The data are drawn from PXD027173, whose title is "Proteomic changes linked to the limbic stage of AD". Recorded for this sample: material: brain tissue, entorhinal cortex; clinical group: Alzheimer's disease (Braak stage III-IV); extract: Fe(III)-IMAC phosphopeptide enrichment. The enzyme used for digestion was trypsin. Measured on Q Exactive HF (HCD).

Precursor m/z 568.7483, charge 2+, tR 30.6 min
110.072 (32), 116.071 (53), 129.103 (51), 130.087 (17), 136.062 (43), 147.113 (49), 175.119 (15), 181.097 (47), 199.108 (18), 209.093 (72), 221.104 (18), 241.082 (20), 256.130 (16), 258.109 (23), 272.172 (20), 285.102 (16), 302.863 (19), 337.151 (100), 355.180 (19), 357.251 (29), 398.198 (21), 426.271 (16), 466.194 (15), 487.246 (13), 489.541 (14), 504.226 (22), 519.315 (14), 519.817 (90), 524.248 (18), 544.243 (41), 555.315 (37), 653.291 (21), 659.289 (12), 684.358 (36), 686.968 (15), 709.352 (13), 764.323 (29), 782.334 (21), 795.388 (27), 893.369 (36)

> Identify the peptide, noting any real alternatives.
#1 EPQEES[Phospho]PLK [high]

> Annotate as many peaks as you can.
| m/z | ion |
|---|---|
| 147.113 | y1 |
| 357.251 | y3 |
| 524.248 | y4 |
| 653.291 | y5 |
| 782.334 | y6 |
| 504.226 | y8++ |
| 129.103 | y1-H2O |
| 130.087 | y1-NH3 |
| 426.271 | y4-H3PO4 |
| 555.315 | y5-H3PO4 |
| 684.358 | y6-H3PO4 |
| 764.323 | y6-H2O |
| 893.369 | y7-NH3 |
| 209.093 | b2-H2O |
| 337.151 | b3-H2O |
| 466.194 | b4-H2O |
| 199.108 | a2 |
| 258.109 | internal-QE |

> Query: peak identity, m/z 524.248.
That peak, m/z 524.248, is y4: the last 4 residues (SPLK), charge 1+.